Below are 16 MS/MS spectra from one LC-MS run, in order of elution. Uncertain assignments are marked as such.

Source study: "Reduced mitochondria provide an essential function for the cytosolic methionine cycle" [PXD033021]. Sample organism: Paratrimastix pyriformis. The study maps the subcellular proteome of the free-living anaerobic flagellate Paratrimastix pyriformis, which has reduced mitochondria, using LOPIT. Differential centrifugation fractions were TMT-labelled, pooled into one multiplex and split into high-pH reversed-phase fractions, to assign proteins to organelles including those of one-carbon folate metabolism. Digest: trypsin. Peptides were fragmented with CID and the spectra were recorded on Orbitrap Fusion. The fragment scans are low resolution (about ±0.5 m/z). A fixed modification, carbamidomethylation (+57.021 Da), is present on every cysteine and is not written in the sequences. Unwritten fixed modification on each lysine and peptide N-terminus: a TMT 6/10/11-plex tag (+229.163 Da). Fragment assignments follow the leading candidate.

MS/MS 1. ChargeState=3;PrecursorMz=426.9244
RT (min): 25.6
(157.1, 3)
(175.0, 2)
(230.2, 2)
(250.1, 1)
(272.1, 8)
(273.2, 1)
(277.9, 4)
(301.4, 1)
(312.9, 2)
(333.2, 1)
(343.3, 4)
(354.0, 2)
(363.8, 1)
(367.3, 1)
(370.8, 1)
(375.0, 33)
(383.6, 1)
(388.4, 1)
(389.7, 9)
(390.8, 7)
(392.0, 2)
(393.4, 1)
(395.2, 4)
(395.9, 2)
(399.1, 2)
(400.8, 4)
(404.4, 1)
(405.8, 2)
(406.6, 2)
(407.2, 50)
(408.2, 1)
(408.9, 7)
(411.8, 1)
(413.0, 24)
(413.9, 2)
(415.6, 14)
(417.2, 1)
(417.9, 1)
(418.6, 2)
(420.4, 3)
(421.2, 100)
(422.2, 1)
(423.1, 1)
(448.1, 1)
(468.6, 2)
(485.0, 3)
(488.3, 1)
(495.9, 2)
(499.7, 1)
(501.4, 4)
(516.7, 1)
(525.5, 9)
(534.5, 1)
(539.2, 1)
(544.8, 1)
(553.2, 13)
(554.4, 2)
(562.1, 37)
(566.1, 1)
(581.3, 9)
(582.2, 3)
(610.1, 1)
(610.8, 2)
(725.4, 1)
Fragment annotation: no assignments
Candidate: no confident match

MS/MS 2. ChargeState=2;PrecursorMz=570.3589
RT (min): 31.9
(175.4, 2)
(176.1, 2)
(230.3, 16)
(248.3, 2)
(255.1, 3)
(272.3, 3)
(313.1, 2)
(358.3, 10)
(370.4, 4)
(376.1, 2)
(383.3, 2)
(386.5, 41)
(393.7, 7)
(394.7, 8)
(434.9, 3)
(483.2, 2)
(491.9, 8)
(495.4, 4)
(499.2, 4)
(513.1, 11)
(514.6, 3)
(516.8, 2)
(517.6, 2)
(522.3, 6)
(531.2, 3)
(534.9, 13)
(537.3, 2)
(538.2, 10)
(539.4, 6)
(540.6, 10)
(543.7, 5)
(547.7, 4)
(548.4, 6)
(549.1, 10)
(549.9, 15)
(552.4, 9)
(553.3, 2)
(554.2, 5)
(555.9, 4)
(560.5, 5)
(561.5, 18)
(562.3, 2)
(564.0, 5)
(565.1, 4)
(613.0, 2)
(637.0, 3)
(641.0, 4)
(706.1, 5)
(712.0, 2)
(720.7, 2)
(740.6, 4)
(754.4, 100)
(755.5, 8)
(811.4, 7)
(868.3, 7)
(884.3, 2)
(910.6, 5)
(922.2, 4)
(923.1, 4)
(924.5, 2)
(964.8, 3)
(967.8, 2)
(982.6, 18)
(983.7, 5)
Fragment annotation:
| m/z | ion |
|---|---|
| 811.4 | y8 |
| 868.3 | b7 |
| 552.4 | b4-H2O |
| 513.1 | y4 or b3 |
| 561.5 | precursor-H2O++ |
Candidate: VLAGGQLPR
Confidence in the match: weak

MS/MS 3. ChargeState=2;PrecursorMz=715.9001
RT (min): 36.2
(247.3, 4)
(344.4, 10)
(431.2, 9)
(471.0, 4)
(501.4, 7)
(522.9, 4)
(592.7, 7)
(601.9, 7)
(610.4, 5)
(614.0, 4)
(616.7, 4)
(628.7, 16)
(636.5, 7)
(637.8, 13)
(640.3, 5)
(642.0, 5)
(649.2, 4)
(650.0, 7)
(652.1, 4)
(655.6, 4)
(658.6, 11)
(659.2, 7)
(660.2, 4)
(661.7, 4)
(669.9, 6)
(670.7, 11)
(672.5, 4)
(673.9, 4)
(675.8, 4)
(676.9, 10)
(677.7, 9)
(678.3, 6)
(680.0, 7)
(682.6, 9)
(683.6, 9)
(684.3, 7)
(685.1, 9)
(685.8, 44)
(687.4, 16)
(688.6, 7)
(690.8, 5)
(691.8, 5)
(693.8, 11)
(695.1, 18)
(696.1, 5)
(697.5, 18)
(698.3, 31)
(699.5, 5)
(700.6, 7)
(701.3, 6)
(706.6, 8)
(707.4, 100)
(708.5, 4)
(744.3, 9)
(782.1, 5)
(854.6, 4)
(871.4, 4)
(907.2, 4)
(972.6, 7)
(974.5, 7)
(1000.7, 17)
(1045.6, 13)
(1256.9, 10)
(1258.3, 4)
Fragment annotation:
| m/z | ion |
|---|---|
| 431.2 | y3 |
| 744.3 | y6 |
| 974.5 | y8 |
| 1045.6 | y9 |
| 687.4 | b4 |
| 871.4 | b6 |
| 1000.7 | b7 |
| 854.6 | b6-NH3 |
| 972.6 | a7 |
Candidate: RATELAEQQR
Confidence in the match: moderate

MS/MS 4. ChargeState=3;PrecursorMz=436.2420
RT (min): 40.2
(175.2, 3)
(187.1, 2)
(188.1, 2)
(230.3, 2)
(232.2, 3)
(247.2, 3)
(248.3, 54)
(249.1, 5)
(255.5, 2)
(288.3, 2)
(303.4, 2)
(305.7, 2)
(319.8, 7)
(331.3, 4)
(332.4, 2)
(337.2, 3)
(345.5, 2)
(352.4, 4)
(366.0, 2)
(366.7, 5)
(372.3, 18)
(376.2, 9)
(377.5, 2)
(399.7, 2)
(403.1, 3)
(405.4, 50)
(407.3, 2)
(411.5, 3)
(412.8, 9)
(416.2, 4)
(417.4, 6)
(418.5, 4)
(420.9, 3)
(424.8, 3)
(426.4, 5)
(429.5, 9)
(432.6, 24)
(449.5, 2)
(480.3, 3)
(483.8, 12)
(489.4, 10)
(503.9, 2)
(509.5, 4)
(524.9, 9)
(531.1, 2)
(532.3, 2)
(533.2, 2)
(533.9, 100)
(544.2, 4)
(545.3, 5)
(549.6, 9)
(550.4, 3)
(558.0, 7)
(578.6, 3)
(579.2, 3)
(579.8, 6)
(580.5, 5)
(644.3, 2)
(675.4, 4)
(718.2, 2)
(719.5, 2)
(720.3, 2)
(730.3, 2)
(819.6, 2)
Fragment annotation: no assignments
Candidate: not identified

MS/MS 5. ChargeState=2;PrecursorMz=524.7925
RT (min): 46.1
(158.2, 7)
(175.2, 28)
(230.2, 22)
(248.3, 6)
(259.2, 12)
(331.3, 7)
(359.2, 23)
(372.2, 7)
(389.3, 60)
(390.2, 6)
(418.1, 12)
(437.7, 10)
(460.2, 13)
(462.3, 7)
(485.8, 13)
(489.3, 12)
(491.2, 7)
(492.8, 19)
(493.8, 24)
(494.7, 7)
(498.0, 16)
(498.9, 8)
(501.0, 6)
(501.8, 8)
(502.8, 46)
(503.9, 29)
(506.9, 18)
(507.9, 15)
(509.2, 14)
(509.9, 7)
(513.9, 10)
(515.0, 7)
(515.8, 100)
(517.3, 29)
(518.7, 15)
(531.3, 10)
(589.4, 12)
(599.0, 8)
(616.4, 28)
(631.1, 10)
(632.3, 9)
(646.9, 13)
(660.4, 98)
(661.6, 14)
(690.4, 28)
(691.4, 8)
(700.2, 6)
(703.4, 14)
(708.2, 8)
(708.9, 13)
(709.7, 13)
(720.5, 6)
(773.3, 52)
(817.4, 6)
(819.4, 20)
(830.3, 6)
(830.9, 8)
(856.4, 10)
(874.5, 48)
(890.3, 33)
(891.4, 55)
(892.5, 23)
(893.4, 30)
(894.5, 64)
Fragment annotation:
| m/z | ion |
|---|---|
| 175.2 | y1 |
| 418.1 | b2 |
| 517.3 | b3 |
| 616.4 | b4 |
| 703.4 | b5 |
| 817.4 | b6 |
| 874.5 | b7 |
| 158.2 | y1-NH3 |
| 856.4 | b7-H2O |
| 259.2 | a1 |
| 489.3 | a3 |
| 515.8 | precursor-H2O++ |
Candidate: GMVVSNGR
Confidence in the match: moderate

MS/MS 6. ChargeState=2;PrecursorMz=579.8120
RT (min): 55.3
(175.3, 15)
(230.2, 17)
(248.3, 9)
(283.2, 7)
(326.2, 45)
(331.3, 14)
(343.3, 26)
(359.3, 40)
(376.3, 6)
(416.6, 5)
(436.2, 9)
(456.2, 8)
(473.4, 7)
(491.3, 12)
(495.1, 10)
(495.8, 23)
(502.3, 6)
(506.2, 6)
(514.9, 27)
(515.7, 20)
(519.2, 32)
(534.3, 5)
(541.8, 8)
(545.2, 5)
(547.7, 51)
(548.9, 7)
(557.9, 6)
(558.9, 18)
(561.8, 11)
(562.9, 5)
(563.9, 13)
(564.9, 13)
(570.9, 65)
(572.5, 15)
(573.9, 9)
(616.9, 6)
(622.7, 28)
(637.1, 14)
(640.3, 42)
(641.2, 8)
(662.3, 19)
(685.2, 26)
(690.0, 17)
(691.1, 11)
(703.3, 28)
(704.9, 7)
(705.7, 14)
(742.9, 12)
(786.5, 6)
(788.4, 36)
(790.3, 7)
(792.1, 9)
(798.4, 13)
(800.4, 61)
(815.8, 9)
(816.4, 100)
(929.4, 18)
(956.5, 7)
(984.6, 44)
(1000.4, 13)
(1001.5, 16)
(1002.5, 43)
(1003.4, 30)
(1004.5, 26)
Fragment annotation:
| m/z | ion |
|---|---|
| 343.3 | y3 |
| 456.2 | y4 |
| 640.3 | y6 |
| 800.4 | y7 |
| 359.3 | b1 |
| 519.2 | b2 |
| 703.3 | b4 |
| 816.4 | b5 |
| 984.6 | b7 |
| 502.3 | b2-NH3 |
| 798.4 | b5-H2O |
| 331.3 | a1 |
| 491.3 | a2 |
| 956.5 | a7 |
| 570.9 | precursor-H2O++ |
| 641.2 | y6 iso1 |
Candidate: ECPSIPAR
Confidence in the match: moderate

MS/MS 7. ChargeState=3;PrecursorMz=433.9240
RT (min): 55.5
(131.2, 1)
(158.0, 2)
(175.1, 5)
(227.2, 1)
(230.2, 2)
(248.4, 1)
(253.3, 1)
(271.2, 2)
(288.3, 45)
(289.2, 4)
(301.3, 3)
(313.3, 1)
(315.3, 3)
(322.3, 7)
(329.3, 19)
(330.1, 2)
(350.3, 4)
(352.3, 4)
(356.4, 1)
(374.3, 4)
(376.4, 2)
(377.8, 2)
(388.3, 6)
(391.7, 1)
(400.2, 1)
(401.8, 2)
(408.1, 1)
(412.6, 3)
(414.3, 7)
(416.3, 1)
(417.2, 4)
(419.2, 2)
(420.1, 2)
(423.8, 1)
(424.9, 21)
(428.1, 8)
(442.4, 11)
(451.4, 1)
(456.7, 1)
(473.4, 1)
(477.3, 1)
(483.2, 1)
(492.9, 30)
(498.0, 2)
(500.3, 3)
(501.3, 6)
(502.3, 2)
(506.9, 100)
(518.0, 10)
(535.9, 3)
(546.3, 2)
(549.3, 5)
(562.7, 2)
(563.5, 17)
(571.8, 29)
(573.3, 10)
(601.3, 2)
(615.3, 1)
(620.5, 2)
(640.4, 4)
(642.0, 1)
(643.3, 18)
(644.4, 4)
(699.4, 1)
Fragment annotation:
| m/z | ion |
|---|---|
| 175.1 | y1 |
| 288.3 | y2 |
| 417.2 | y3 |
| 546.3 | y4 |
| 643.3 | y5 |
| 322.3 | y5++ |
| 500.3 | y8++ |
| 301.3 | b1 |
| 388.3 | b2 |
| 501.3 | b3 |
| 329.3 | b4++ |
| 442.4 | b6++ |
| 506.9 | b7++ |
| 563.5 | b8++ |
| 640.4 | b4-NH3 |
| 428.1 | precursor-H2O+++ |
| 502.3 | b3 iso1 |
| 644.4 | y5 iso1 |
Candidate: ASLRPEELR
Confidence in the match: very strong
Modifications: only the fixed ones
Mass error: -0.6 ppm
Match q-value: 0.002
Taxon: Paratrimastix pyriformis
Stretches of unproven order: none

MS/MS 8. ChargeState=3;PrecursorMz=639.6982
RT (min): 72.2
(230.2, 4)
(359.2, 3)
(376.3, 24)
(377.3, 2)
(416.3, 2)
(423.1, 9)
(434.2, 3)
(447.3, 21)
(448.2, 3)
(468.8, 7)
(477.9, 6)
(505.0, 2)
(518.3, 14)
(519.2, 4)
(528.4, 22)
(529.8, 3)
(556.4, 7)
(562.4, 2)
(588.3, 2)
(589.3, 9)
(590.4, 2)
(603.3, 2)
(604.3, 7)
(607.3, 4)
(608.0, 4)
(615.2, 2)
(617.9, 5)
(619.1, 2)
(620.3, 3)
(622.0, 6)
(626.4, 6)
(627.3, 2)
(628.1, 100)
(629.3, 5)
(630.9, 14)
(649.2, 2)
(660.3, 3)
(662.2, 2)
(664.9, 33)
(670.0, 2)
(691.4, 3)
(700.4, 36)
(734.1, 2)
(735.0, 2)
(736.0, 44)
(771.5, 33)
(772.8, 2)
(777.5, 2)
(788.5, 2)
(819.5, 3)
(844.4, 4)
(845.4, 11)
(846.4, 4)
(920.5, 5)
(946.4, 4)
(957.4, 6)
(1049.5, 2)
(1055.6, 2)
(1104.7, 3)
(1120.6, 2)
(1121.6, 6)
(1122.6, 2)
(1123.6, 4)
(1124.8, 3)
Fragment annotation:
| m/z | ion |
|---|---|
| 376.3 | y1 |
| 447.3 | y2 |
| 518.3 | y3 |
| 589.3 | y4 |
| 788.5 | y6 |
| 630.9 | y11++ |
| 528.4 | b3 |
| 957.4 | b7 |
| 529.8 | b8++ |
| 664.9 | b11++ |
| 700.4 | b12++ |
| 736.0 | b13++ |
| 771.5 | b14++ |
| 359.2 | y1-NH3 |
| 620.3 | b10-H2O++ |
| 691.4 | b12-H2O++ |
| 377.3 | y1 iso1 |
| 448.2 | y2 iso1 |
| 519.2 | y3 iso1 |
| 590.4 | y4 iso1 |
Candidate: GQLEATQTAQAAAAK
Confidence in the match: very strong
Modifications: only the fixed ones
Mass error: -0.3 ppm
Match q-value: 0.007
Taxon: Paratrimastix pyriformis
Stretches of unproven order: G1-L3, A5-Q7, Q10-A11

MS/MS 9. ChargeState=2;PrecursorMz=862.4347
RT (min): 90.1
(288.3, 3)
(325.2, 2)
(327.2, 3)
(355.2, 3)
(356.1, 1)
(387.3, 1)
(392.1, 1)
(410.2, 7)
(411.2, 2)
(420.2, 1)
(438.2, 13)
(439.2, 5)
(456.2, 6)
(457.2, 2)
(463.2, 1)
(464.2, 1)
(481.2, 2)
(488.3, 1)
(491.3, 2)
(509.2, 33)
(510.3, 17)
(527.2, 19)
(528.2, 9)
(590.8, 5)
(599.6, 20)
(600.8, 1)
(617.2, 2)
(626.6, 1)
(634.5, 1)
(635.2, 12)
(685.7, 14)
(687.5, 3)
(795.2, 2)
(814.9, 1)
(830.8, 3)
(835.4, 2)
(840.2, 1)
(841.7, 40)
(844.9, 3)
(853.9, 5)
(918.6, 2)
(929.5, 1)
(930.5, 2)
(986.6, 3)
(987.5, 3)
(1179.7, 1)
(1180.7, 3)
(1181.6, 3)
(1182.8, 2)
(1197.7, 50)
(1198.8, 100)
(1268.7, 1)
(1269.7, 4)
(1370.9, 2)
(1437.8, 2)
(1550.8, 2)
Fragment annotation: no assignments
Candidate: no reliable match

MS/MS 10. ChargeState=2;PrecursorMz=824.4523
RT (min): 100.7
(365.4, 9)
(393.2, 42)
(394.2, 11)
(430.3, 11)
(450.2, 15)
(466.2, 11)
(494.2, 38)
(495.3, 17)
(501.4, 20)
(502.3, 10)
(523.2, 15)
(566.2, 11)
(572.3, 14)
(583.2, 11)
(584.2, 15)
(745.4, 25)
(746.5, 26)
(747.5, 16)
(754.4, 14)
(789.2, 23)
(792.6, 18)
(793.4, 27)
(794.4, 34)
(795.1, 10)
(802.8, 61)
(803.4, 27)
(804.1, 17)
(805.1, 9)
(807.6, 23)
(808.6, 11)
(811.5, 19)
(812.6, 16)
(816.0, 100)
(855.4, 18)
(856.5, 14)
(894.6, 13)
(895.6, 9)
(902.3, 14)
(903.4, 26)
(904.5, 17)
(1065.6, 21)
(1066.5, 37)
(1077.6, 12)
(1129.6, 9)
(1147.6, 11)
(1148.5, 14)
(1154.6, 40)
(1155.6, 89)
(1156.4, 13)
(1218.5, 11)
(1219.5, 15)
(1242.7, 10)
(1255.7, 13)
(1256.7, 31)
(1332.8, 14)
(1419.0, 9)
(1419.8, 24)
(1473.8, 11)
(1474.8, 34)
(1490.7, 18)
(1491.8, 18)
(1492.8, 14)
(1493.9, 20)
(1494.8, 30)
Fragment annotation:
| m/z | ion |
|---|---|
| 583.2 | y5 |
| 793.4 | y7 |
| 894.6 | y8 |
| 1154.6 | y10 |
| 1255.7 | y11 |
| 393.2 | b1 |
| 494.2 | b2 |
| 754.4 | b4 |
| 855.4 | b5 |
| 1065.6 | b7 |
| 1473.8 | b11 |
| 466.2 | a2 |
| 394.2 | b1 iso1 |
| 895.6 | y8 iso1 |
Candidate: YTPYTPLPPVDR
Confidence in the match: moderate

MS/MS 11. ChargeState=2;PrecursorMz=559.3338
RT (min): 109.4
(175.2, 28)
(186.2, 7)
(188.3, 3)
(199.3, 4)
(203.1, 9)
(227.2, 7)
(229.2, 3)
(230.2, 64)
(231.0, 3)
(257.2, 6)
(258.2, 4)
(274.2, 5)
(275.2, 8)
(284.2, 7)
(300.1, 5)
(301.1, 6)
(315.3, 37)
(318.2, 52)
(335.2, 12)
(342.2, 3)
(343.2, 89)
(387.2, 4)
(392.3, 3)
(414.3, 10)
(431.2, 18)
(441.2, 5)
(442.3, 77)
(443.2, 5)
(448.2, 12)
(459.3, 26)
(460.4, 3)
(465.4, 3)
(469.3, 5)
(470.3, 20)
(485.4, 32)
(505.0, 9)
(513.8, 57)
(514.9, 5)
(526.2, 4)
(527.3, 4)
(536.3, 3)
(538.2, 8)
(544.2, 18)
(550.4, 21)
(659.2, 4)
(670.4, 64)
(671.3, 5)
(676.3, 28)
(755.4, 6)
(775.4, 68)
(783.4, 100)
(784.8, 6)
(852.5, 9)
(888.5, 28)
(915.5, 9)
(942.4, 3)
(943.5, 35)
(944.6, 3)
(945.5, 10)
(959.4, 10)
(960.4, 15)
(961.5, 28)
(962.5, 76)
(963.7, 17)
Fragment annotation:
| m/z | ion |
|---|---|
| 175.2 | y1 |
| 335.2 | y2 |
| 448.2 | y3 |
| 676.3 | y5 |
| 775.4 | y6 |
| 343.2 | b1 |
| 442.3 | b2 |
| 670.4 | b4 |
| 783.4 | b5 |
| 943.5 | b6 |
| 431.2 | y3-NH3 |
| 544.2 | y4-NH3 |
| 659.2 | y5-NH3 |
| 315.3 | a1 |
| 414.3 | a2 |
| 915.5 | a6 |
| 550.4 | precursor-H2O++ |
| 443.2 | b2 iso1 |
| 671.3 | b4 iso1 |
| 944.6 | b6 iso1 |
Candidate: LVDILCR
Confidence in the match: moderate

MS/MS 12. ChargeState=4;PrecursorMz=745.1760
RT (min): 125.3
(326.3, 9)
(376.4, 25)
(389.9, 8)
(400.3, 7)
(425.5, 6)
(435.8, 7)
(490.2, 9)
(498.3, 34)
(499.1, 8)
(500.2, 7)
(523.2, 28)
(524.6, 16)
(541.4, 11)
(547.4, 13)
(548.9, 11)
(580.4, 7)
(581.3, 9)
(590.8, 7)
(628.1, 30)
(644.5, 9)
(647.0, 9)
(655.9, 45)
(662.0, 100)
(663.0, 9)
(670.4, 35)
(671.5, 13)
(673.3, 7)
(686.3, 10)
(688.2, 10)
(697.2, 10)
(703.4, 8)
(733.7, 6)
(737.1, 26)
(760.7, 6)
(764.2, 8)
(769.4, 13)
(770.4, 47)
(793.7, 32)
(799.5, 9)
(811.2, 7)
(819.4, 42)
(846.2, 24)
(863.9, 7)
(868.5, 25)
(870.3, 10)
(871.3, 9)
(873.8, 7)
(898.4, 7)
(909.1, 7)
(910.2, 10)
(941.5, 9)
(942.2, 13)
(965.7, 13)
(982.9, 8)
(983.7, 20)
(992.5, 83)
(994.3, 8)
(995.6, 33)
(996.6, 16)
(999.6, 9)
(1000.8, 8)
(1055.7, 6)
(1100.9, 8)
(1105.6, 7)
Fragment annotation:
| m/z | ion |
|---|---|
| 523.2 | y2 |
| 670.4 | y3 |
| 769.4 | y4 |
| 898.4 | y5 |
| 995.6 | y6 |
| 498.3 | y6++ |
| 548.9 | y7++ |
| 1100.9 | y15++ |
| 389.9 | b6++ |
| 941.5 | b14++ |
| 992.5 | b15++ |
| 662.0 | b15+++ |
| 770.4 | b18+++ |
| 819.4 | b19+++ |
| 671.5 | y3 iso1 |
| 996.6 | y6 iso1 |
Candidate: GAALHVAGNKEDFLTPEVFFK
Confidence in the match: strong
Modifications: only the fixed ones
Mass error: +2.3 ppm
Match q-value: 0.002
Taxon: Paratrimastix pyriformis
Stretches of unproven order: G1-V6, A7-L14, F20-K21

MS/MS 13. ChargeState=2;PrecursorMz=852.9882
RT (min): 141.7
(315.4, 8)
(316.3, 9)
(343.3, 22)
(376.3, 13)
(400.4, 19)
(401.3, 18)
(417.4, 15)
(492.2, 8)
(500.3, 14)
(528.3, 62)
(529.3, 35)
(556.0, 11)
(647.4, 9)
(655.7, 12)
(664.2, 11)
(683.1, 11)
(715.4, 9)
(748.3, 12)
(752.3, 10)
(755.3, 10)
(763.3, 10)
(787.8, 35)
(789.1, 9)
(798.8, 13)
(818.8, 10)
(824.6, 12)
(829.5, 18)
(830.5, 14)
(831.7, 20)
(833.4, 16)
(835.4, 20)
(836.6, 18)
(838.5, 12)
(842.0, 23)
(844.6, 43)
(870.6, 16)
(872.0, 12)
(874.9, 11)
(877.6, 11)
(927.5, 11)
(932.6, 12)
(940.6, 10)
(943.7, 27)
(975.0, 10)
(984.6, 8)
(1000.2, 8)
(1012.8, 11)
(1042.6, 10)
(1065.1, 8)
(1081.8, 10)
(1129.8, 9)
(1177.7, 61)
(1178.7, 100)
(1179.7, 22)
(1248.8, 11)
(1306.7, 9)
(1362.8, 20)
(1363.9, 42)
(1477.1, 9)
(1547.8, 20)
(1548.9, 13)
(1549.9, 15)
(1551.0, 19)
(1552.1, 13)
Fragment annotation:
| m/z | ion |
|---|---|
| 763.3 | y7 |
| 1177.7 | y11 |
| 1362.8 | y13 |
| 343.3 | b1 |
| 400.4 | b2 |
| 528.3 | b3 |
| 829.5 | b6 |
| 315.4 | a1 |
Candidate: LGQPGFIVSAMLSR
Confidence in the match: moderate

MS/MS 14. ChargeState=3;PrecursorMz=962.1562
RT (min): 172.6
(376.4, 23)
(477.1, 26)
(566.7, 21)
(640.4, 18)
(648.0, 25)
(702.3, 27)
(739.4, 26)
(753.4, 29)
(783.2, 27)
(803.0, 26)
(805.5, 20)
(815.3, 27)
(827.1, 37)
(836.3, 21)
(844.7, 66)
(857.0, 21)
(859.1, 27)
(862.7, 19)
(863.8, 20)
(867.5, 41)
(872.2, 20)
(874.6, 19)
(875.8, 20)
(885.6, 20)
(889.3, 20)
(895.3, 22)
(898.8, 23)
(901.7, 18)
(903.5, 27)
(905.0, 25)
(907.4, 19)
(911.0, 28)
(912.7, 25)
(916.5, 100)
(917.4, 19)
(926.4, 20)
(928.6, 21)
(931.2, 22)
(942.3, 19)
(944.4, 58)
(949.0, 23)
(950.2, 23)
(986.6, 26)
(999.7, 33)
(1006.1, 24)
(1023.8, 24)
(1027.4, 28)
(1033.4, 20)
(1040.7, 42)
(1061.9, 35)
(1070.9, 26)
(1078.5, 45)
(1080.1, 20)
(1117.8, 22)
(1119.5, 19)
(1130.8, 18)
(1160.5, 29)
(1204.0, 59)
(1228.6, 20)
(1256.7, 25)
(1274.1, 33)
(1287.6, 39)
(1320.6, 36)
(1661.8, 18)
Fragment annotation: no assignments
Candidate: not identified

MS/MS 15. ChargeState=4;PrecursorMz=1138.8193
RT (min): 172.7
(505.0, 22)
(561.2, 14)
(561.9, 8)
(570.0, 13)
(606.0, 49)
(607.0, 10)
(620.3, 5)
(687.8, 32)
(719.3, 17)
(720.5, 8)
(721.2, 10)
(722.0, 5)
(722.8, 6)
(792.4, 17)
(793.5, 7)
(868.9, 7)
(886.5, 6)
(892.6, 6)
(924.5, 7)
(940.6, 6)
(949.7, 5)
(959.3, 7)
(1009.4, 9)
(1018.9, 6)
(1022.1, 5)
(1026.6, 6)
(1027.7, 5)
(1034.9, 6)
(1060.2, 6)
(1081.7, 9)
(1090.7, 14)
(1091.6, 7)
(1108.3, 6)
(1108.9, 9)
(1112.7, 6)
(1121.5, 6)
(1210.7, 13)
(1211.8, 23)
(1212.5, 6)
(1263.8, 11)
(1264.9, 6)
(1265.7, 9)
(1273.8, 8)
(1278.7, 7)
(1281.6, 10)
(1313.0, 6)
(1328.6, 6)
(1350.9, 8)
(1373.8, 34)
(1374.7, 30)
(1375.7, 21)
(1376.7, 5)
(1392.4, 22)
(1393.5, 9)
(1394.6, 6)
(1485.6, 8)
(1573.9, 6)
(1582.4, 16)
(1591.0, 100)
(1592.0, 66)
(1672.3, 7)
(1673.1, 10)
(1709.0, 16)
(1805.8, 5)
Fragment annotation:
| m/z | ion |
|---|---|
| 620.3 | y3 |
| 721.2 | y4 |
| 792.4 | y5 |
| 719.3 | b5 |
| 1026.6 | b8 |
| 1210.7 | b10 |
| 606.0 | b10++ |
| 1373.8 | b11 |
| 687.8 | b11++ |
| 1121.5 | b9-H2O |
| 1263.8 | y9 or y21++ |
| 793.5 | y5 iso1 |
| 1374.7 | b11 iso1 |
Candidate: VAFTAYGSLAYPNGEPASDVVMALYQGSSLQDEVATDEK
Confidence in the match: strong
Modifications: only the fixed ones
Mass error: +1.6 ppm
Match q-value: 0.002
Taxon: Paratrimastix pyriformis
Stretches of unproven order: V1-A5, Y6-S8, L9-A10, P12-V34, D37-K39

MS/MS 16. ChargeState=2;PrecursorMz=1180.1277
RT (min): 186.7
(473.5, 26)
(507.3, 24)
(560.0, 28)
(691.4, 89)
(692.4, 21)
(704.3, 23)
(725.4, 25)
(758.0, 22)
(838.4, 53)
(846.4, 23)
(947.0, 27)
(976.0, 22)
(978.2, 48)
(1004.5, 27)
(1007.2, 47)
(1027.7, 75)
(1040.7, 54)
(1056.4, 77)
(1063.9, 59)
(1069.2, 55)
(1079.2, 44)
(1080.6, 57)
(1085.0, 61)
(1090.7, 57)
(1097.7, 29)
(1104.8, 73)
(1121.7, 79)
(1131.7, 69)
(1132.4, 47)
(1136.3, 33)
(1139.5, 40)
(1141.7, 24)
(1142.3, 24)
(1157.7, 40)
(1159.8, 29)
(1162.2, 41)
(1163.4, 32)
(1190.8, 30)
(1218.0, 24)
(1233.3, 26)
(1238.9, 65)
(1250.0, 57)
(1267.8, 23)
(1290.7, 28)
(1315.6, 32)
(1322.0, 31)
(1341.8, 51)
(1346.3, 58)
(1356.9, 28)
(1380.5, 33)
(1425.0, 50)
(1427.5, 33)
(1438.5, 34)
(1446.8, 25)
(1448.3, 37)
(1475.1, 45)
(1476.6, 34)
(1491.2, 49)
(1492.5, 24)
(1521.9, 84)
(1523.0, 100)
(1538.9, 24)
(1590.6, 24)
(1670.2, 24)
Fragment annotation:
| m/z | ion |
|---|---|
| 725.4 | y7 |
| 1139.5 | y10 |
| 1238.9 | y11 |
| 1425.0 | y13 |
| 1521.9 | y14 |
| 473.5 | b2 |
| 691.4 | b4 |
| 838.4 | b5 |
| 1121.7 | b8 |
| 692.4 | b4 iso1 |
| 1523.0 | y14 iso1 |
Candidate: WGSMFPADVEVWGILLPGR
Confidence in the match: strong
Modifications: only the fixed ones
Mass error: +0.5 ppm
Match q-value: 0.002
Taxon: Paratrimastix pyriformis
Stretches of unproven order: W1-G2, S3-M4, A7-D8, E10-W12, G13-R19